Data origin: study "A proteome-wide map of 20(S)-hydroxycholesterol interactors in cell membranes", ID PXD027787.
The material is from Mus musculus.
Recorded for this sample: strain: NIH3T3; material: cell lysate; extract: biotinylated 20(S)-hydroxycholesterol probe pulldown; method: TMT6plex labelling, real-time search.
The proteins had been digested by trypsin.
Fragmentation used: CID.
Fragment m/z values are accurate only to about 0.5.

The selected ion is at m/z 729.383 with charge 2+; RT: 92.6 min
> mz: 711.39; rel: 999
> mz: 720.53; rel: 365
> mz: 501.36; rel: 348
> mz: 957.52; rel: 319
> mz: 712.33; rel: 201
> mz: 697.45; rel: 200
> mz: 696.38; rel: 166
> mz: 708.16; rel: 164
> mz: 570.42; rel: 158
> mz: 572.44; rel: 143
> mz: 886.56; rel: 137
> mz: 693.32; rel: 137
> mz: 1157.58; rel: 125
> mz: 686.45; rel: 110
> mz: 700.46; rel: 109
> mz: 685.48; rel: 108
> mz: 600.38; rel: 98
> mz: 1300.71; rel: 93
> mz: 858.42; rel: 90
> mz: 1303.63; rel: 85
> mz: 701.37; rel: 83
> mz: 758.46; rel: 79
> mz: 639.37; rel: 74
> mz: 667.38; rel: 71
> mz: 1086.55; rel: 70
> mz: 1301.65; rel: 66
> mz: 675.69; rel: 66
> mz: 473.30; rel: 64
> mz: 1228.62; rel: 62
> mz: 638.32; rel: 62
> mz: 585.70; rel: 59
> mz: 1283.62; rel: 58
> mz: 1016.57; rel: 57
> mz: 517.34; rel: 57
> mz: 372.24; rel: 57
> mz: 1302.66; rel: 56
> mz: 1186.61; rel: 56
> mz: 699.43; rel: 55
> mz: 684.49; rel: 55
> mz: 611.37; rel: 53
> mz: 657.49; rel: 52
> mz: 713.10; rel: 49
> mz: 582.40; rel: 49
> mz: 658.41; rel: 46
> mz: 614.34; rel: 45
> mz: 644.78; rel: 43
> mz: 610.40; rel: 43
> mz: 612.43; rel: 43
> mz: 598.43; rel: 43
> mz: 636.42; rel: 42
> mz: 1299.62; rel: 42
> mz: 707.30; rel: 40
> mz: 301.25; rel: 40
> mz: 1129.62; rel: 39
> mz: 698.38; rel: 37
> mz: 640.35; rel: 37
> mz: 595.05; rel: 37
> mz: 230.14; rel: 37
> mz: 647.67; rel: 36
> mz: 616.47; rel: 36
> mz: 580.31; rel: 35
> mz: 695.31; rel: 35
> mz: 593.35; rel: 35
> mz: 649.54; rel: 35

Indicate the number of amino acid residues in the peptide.
12 residues in total.

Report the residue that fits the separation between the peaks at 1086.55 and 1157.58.
With a residue mass of 71.04, alanine (A) matches the gap of 71.03.

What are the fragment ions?
600.38 y6, 957.52 y9, 1086.55 y10, 1157.58 y11, 301.25 b1, 372.24 b2, 501.36 b3, 598.43 b4, 858.42 b6, 1016.57 b8, 1129.62 b9, 1186.61 b10, 1283.62 b11, 582.40 y6-H2O, 580.31 b4-H2O, 711.39 b5-H2O, 473.30 a3, 570.42 a4, 720.53 prec-H2O++, 712.33 b5-H2O 13C

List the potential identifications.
{"[TMT6plex]-AAEPMEASLGPR": 0.99}

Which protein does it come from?
Thioredoxin domain-containing protein 15 (Txndc15, Q6P6J9), residues 62 to 73.

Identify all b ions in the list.
b1, b2, b3, b4, b6, b8, b9, b10 and b11.

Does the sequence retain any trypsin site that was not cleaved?
Count: 0.

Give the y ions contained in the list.
y6, y9, y10 and y11.